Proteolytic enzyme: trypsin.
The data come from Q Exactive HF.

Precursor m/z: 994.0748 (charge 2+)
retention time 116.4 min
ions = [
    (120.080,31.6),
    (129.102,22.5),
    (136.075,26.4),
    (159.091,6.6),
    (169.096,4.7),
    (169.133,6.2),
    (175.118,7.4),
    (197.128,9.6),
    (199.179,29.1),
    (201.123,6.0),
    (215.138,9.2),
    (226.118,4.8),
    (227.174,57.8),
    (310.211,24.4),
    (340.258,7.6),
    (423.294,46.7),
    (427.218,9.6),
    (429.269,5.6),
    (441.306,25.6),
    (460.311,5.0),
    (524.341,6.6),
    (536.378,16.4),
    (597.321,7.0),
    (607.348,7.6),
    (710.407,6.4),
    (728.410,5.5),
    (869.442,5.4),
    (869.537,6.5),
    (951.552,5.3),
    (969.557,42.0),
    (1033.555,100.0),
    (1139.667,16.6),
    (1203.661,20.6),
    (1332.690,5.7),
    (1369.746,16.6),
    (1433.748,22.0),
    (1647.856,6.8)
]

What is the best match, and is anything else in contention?
LIITITEGIPTLDM[+15.9949]LTVK
Posterior probability: 99%
Lower-ranked matches: none found

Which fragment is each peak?
y4 at 460.311, y5 at 607.348, y9 at 1033.555, y11 at 1203.661, y12 at 1332.690, y13 at 1433.748, b2 at 227.174, b3 at 340.258, b4 at 441.306, y1-H2O at 129.102, y9-CH4SO at 969.557, y11-CH4SO at 1139.667, y13-CH4SO at 1369.746, b4-H2O at 423.294, b5-H2O at 536.378, a2 at 199.179, int(IT-H2O) at 197.128, int(TV) at 201.123, int(IT) at 215.138, int(PTLD) at 427.218, int(ITIT) at 429.269

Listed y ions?
y4, y5, y9, y11, y12 and y13.

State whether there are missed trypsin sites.
No.

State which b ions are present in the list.
b2, b3 and b4.